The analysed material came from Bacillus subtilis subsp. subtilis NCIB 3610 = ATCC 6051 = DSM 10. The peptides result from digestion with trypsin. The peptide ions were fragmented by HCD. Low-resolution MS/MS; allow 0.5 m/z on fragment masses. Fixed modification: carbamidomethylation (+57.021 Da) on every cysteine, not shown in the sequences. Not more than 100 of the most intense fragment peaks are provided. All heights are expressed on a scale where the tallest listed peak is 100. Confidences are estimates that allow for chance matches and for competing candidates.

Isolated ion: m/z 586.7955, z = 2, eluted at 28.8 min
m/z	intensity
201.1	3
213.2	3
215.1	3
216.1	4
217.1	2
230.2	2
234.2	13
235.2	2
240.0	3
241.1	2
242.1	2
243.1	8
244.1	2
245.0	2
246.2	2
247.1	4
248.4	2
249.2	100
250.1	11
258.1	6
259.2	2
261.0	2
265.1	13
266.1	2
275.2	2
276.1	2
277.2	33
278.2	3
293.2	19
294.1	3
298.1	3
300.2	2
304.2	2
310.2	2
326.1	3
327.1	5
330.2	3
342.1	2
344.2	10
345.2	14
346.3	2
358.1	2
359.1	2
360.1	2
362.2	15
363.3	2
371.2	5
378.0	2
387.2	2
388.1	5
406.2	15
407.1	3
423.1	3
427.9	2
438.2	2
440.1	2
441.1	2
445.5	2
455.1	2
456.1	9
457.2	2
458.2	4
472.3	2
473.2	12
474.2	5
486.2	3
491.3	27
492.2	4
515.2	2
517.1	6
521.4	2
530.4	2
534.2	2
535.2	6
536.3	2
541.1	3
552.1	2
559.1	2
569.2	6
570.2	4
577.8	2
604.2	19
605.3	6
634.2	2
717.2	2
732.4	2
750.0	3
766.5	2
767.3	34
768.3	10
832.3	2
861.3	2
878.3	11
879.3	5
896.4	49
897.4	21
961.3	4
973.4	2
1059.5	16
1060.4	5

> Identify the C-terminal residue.
K = lysine.

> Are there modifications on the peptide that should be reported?
No, none to report.

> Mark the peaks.
y2 (234.2) | y3 (362.2) | y4 (491.3) | y5 (604.2) | y6 (767.3) | y7 (896.4) | y8 (1059.5) | b2 (277.2) | b3 (406.2) | b4 (569.2) | y3-H2O (344.2) | y3-NH3 (345.2) | y4-H2O (473.2) | y7-H2O (878.3) | b3-H2O (388.1) | a2 (249.2) | y3 13C (363.3) | b3 13C (407.1) | y4 13C (492.2) | y5 13C (605.3) | y6 13C (768.3) | y7 13C (897.4) | y8 13C (1060.4)

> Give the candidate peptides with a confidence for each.
1. LYEYIEQSK | 99%

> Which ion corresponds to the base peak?
The ion at m/z 249.2 is a2, corresponding to the first 2 residues (LY), charge 1+, minus CO.

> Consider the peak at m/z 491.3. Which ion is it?
What appears at m/z 491.3 is y4, namely the last 4 residues (EQSK), charge 1+.

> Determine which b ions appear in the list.
b2, b3 and b4.

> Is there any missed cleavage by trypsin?
No missed sites.